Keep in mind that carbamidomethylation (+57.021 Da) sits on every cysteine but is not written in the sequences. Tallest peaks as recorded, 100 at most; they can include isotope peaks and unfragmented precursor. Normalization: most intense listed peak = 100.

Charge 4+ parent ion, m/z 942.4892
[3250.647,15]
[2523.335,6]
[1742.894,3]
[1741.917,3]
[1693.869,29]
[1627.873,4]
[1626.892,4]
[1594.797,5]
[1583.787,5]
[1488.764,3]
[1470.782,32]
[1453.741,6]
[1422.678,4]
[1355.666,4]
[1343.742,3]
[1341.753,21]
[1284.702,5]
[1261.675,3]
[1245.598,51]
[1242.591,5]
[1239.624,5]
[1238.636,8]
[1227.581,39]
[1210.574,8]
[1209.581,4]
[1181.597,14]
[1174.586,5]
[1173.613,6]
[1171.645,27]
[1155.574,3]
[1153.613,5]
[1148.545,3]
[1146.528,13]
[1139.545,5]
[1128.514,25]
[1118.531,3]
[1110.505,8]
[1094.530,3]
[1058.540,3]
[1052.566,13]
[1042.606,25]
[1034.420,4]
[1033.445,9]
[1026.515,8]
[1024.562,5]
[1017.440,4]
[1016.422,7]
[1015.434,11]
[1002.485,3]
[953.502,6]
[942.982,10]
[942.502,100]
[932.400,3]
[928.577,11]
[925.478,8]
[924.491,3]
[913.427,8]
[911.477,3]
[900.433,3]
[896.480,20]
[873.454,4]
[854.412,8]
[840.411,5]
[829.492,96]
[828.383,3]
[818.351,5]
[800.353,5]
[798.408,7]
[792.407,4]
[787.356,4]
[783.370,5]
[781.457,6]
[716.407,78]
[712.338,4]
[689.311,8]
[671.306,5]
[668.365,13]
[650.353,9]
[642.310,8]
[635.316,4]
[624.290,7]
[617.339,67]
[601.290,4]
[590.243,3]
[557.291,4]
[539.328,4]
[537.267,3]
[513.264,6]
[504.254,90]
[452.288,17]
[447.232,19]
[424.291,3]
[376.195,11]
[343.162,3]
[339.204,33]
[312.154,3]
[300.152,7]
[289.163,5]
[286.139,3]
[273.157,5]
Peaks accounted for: 289.163: y(2), 376.195: y(3), 447.232: y(4), 504.254: y(5), 617.339: y(6), 716.407: y(7), 829.492: y(8), 1042.606: y(10), 1171.645: y(11), 1341.753: y(13), 1470.782: y(14), 1626.892: y(16), 1741.917: y(17), 1261.675: y(24)^2, 590.243: b(7), 689.311: b(8), 818.351: b(9), 932.400: b(10), 1033.445: b(11), 1146.528: b(12), 1245.598: b(13), 1583.787: b(16), 671.306: b(8)-18, 1015.434: b(11)-18, 1016.422: b(11)-17, 1128.514: b(12)-18, 1227.581: b(13)-18, 1118.531: a(12), 286.139: int IDG, 339.204: int PQL, 343.162: int VEN, 452.288: int PQLL, 668.365: int PQLLSE
Ranking:
1. GSGVSSDVENTIVPQLLSEIDGVEGLENVIVIGASNR [99%]
Mods: none
Elemental formula: C160H268N44O60
Calculated monoisotopic mass: 3765.9272 Da
Mass error: +0.1 ppm
Explained intensity: 60%
Backbone bonds with an ion: 21 of 36
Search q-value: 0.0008
Protein match: AAA ATPase forming ring-shaped complexes (arc, A0ABY3ZAC1)
Residues: 359-395

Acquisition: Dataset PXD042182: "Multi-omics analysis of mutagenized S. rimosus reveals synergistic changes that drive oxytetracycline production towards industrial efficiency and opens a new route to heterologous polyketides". The sample comes from Streptomyces rimosus subsp. rimosus. Conditions of this sample: material: cells. Cleaved with trypsin. The peptides were measured on Q Exactive HF. These are deconvoluted peaks, so an ion of higher charge, the precursor included, can appear at its 1+ m/z.